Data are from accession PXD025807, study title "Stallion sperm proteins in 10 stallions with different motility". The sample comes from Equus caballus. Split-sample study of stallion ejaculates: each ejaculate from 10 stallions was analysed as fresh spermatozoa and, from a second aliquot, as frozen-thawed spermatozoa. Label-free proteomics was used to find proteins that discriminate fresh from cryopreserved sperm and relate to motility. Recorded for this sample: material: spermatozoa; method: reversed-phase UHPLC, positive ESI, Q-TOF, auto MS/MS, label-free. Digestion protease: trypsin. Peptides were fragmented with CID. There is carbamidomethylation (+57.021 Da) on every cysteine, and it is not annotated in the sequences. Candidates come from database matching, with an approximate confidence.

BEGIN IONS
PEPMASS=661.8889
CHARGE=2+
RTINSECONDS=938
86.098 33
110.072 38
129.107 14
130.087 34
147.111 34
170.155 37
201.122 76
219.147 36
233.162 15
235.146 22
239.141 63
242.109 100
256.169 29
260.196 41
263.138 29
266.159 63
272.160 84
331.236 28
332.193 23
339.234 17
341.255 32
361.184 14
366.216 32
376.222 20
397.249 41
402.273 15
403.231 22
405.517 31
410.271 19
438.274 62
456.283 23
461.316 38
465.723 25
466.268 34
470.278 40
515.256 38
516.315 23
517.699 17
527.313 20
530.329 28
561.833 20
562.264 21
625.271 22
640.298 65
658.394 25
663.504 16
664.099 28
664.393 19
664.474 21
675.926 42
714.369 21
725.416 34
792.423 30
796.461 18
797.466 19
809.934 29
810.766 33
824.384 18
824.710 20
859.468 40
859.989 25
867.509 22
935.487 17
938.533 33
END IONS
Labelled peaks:
272.160 → b3
201.122 → b2
438.274 → b5-H2O
260.196 → y2
110.072 → Imm-H
725.416 → y6
130.087 → y1-NH3
147.111 → y1
938.533 → y9
86.098 → Imm-L/I
456.283 → b5
867.509 → y8
561.833 → y11^2+
527.313 → b6
796.461 → y7
935.487 → b10
Candidate sequences:
#1 SLALAAAAEHKLK | 99%
Monoisotopic mass: 1321.7718 Da
Precursor mass error: -6.4 ppm
Explained intensity: 29%
Bonds covered: 9 of 12
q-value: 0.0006
Protein's organism: Equus caballus
Neutral mass: 1321.763 Da
Order not fixed by the main ion series: S1-L2, A8-H10